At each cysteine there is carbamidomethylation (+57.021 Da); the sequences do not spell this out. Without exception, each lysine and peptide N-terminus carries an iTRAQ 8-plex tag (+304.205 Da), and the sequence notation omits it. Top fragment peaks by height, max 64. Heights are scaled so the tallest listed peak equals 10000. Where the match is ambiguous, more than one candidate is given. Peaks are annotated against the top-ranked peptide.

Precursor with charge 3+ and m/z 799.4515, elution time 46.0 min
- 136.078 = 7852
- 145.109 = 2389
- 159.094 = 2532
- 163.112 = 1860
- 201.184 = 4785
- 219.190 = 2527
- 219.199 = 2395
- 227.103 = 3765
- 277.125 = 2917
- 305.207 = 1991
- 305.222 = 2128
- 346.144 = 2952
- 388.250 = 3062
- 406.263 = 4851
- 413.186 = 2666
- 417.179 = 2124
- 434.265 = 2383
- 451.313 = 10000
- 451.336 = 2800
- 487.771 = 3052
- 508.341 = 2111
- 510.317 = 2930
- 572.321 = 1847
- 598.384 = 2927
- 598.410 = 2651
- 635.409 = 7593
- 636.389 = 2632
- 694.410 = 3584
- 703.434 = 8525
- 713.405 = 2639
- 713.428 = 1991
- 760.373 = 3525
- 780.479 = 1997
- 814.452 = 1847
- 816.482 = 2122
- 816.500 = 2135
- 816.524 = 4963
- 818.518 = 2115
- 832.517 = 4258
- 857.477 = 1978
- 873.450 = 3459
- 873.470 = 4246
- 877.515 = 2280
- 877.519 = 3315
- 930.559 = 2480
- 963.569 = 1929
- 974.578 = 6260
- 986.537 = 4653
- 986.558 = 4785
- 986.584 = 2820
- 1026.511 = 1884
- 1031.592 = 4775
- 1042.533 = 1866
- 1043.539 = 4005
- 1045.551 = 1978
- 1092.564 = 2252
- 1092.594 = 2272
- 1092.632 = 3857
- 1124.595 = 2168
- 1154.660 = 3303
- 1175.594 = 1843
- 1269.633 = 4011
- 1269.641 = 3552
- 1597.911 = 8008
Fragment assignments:
| m/z | ion |
|---|---|
| 451.313 | y1 +K |
| 598.384 | y2 +F |
| 713.405 | y3 +D |
| 814.452 | y4 +T |
| 1042.533 | y6 +NN |
| 406.263 | b1 +T |
| 703.434 | b4 +PSL |
| 816.524 | b5 +I |
| 963.569 | b6 +F |
| 1092.632 | b7 +E |
| 1124.595 | y7-NH3 |
| 572.321 | b3-H2O |
| 136.078 | imm. Y |
Sequences that fit: {"TPSLIFEYVNNTDFK": "almost certain, 99%"}
Molecular formula: C97[13C]14H170N24[15N]2O32 | Error: +18.4 ppm | Bonds covered: 10 of 14 | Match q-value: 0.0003 | Precursor neutral mass: 2395.333 Da | Order not fixed by the main ion series: P2-L4, Y8-V9

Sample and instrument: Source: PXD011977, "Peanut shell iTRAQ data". Taxon: Arachis hypogaea. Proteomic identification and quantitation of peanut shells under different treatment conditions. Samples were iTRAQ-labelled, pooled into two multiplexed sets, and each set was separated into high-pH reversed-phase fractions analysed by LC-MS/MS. Sample details: run type: fraction series; material: shell; extract: high-pH reversed-phase peptide fraction; itraq channels: mixed treatment conditions. Enzyme: trypsin. MS/MS acquired on TripleTOF 5600.